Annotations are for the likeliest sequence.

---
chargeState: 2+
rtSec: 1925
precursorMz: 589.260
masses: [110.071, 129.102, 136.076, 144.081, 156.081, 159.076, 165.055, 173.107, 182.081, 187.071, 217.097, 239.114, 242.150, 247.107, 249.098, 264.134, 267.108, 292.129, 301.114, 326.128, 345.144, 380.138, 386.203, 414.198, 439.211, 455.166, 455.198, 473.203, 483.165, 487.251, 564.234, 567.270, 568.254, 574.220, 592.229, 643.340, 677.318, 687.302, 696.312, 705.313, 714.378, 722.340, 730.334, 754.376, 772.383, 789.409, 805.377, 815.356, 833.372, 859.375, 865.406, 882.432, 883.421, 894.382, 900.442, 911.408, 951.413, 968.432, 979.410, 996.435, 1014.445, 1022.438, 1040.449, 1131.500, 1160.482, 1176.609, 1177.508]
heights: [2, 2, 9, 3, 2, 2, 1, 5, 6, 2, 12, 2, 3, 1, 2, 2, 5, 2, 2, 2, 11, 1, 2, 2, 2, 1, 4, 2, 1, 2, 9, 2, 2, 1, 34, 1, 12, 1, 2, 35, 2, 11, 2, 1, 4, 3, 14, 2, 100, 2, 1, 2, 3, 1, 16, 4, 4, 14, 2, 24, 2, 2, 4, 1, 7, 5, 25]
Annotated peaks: 110.071 imm H, 136.076 imm Y, 182.081 y1, 239.114 a2, 242.150 internal-IQ, 249.098 b2-H2O, 264.134 internal-QY-CO, 267.108 b2, 292.129 internal-QY, 326.128 internal-MGH, 345.144 y2, 380.138 b3-H2O, 439.211 internal-MGHI, 455.166 b4, 473.203 y3, 564.234 a5, 574.220 b5-H2O, 592.229 b5, 677.318 a6, 687.302 b6-H2O, 705.313 b6, 805.377 a7, 815.356 b7-H2O, 833.372 b7, 894.382 y7-NH3, 911.408 y7, 979.410 b8-NH3, 996.435 b8, 1022.438 y8-H2O, 1040.449 y8, 1177.508 parent
Assignment: HEMGHIQYY
Match confidence: 99%
Elemental formula: C53H72N14O15S | Theoretical neutral mass: 1176.5022 Da | Bond coverage: 7 of 8 | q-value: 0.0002 | Protein match: Angiotensin-converting enzyme (ACE, P12821) | Residues: 390-398

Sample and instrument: Sample species: Homo sapiens. The workflow contained no protease digestion step. Spectra from Orbitrap Fusion Lumos.